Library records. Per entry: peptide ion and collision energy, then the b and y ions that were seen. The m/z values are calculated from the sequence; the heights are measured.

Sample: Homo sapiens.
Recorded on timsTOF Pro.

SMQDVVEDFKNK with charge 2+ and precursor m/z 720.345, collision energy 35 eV
mz:879.457, abundance:100, assignment:y7; mz:462.165, abundance:88, assignment:b4; mz:561.234, abundance:77, assignment:b5; mz:536.319, abundance:74, assignment:y4; mz:389.251, abundance:67, assignment:y3
mz:978.525, abundance:65, assignment:y8; mz:780.389, abundance:61, assignment:y6; mz:651.346, abundance:58, assignment:y5; mz:904.372, abundance:50, assignment:b8; mz:1051.440, abundance:49, assignment:b9
mz:1221.611, abundance:46, assignment:y10; mz:347.138, abundance:42, assignment:b3; mz:660.302, abundance:31, assignment:b6; mz:1293.578, abundance:31, assignment:b11; mz:1093.552, abundance:26, assignment:y9
mz:261.156, abundance:24, assignment:y2

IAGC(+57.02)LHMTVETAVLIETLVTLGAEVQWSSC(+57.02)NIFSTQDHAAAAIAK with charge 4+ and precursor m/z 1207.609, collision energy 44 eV
mz:805.426, abundance:100, assignment:b15^2+; mz:592.307, abundance:87, assignment:y12^2+; mz:1438.206, abundance:82, assignment:y27^2+; mz:1281.606, abundance:67, assignment:y24^2+; mz:1217.576, abundance:63, assignment:y22^2+
mz:1388.672, abundance:63, assignment:y26^2+; mz:1375.727, abundance:51, assignment:b26^2+; mz:946.452, abundance:50, assignment:y18^2+; mz:1284.608, abundance:41, assignment:b12; mz:642.807, abundance:24, assignment:b12^2+
mz:1133.613, abundance:12, assignment:b21^2+

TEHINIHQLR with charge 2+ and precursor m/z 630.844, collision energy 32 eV
mz:780.448, abundance:100, assignment:y6; mz:845.426, abundance:88, assignment:b7; mz:666.405, abundance:51, assignment:y5; mz:368.156, abundance:47, assignment:b3; mz:1159.633, abundance:39, assignment:y9
mz:708.367, abundance:39, assignment:b6; mz:1030.590, abundance:38, assignment:y8; mz:973.485, abundance:36, assignment:b8; mz:416.262, abundance:28, assignment:y3; mz:1086.569, abundance:24, assignment:b9
mz:595.283, abundance:19, assignment:b5; mz:893.532, abundance:19, assignment:y7; mz:553.320, abundance:18, assignment:y4

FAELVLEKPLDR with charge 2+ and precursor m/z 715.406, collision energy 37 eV
mz:757.420, abundance:100, assignment:y6; mz:348.155, abundance:83, assignment:b3; mz:870.504, abundance:76, assignment:y7; mz:500.283, abundance:69, assignment:y4; mz:1082.657, abundance:62, assignment:y9
mz:673.392, abundance:60, assignment:b6; mz:628.378, abundance:54, assignment:y5; mz:1255.693, abundance:53, assignment:b11; mz:1211.699, abundance:47, assignment:y10; mz:969.573, abundance:39, assignment:y8
mz:461.239, abundance:35, assignment:b4; mz:802.435, abundance:35, assignment:b7; mz:560.308, abundance:32, assignment:b5; mz:1140.666, abundance:9, assignment:b10

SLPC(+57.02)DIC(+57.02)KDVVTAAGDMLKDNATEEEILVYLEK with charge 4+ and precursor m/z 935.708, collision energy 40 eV
mz:594.773, abundance:100, assignment:b10^2+; mz:1238.579, abundance:94, assignment:b23^2+; mz:1488.685, abundance:88, assignment:b27^2+; mz:651.371, abundance:72, assignment:y5; mz:389.239, abundance:67, assignment:y3
mz:764.455, abundance:67, assignment:y6; mz:877.539, abundance:67, assignment:y7; mz:1188.056, abundance:65, assignment:b22^2+; mz:694.831, abundance:58, assignment:b12^2+; mz:730.350, abundance:57, assignment:b13^2+
mz:1227.109, abundance:56, assignment:y22^2+; mz:552.303, abundance:51, assignment:y4; mz:1141.067, abundance:51, assignment:y20^2+; mz:1105.548, abundance:49, assignment:y19^2+; mz:686.318, abundance:47, assignment:b6
mz:1135.625, abundance:44, assignment:y9; mz:1188.539, abundance:42, assignment:b10; mz:1264.667, abundance:40, assignment:y10; mz:1287.607, abundance:32, assignment:b11; mz:1006.582, abundance:28, assignment:y8
mz:1089.470, abundance:28, assignment:b9; mz:1365.715, abundance:12, assignment:y11

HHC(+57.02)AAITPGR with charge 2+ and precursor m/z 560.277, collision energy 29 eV
mz:845.430, abundance:100, assignment:y8; mz:685.399, abundance:91, assignment:y7; mz:982.489, abundance:79, assignment:y9; mz:506.193, abundance:58, assignment:b4; mz:275.125, abundance:57, assignment:b2
mz:435.156, abundance:48, assignment:b3; mz:543.325, abundance:47, assignment:y5; mz:614.362, abundance:40, assignment:y6; mz:690.314, abundance:30, assignment:b6; mz:329.193, abundance:29, assignment:y3
mz:791.362, abundance:24, assignment:b7; mz:430.241, abundance:23, assignment:y4; mz:577.230, abundance:11, assignment:b5

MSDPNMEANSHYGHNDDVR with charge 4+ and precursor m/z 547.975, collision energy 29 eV
mz:274.187, abundance:100, assignment:y2; mz:657.284, abundance:69, assignment:y11^2+; mz:618.284, abundance:57, assignment:y5; mz:556.747, abundance:41, assignment:y9^2+; mz:334.107, abundance:33, assignment:b3
mz:389.214, abundance:33, assignment:y3; mz:504.241, abundance:33, assignment:y4; mz:1112.487, abundance:31, assignment:y9; mz:876.323, abundance:29, assignment:b8; mz:378.175, abundance:28, assignment:y6^2+
mz:600.263, abundance:28, assignment:y10^2+; mz:676.243, abundance:27, assignment:b6; mz:692.803, abundance:24, assignment:y12^2+; mz:822.845, abundance:23, assignment:y14^2+; mz:975.428, abundance:23, assignment:y8
mz:755.343, abundance:21, assignment:y6; mz:545.202, abundance:12, assignment:b5; mz:488.218, abundance:11, assignment:y8^2+; mz:689.264, abundance:11, assignment:b12^2+; mz:757.324, abundance:11, assignment:y13^2+
mz:805.286, abundance:11, assignment:b7; mz:1384.599, abundance:11, assignment:y12; mz:812.365, abundance:5, assignment:y7

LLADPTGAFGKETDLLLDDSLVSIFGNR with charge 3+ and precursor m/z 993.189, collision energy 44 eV
mz:993.507, abundance:100, assignment:b19^2+; mz:693.368, abundance:79, assignment:y6; mz:668.361, abundance:75, assignment:b7; mz:347.188, abundance:71, assignment:y6^2+; mz:493.252, abundance:70, assignment:y4
mz:1345.202, abundance:50, assignment:b26^2+; mz:510.292, abundance:47, assignment:b5; mz:1037.023, abundance:47, assignment:b20^2+; mz:1432.737, abundance:47, assignment:y27^2+; mz:346.183, abundance:45, assignment:y3
mz:606.336, abundance:42, assignment:y5; mz:821.938, abundance:41, assignment:b16^2+; mz:1283.163, abundance:41, assignment:y24^2+; mz:298.213, abundance:39, assignment:b3; mz:878.480, abundance:39, assignment:b17^2+
mz:1335.690, abundance:39, assignment:y12; mz:413.239, abundance:38, assignment:b4; mz:992.552, abundance:38, assignment:y9; mz:1184.113, abundance:33, assignment:y22^2+; mz:886.467, abundance:33, assignment:b9
mz:905.520, abundance:30, assignment:y8; mz:739.398, abundance:29, assignment:b8; mz:1155.602, abundance:27, assignment:y21^2+; mz:668.349, abundance:26, assignment:y12^2+; mz:943.488, abundance:25, assignment:b10
mz:1376.195, abundance:20, assignment:y26^2+; mz:708.854, abundance:19, assignment:b14^2+; mz:1529.785, abundance:19, assignment:b15; mz:1046.550, abundance:17, assignment:y19^2+; mz:1416.701, abundance:17, assignment:b14
mz:1093.565, abundance:16, assignment:b21^2+; mz:1448.774, abundance:9, assignment:y13; mz:1222.606, abundance:8, assignment:y11; mz:765.396, abundance:7, assignment:b15^2+; mz:792.436, abundance:7, assignment:y7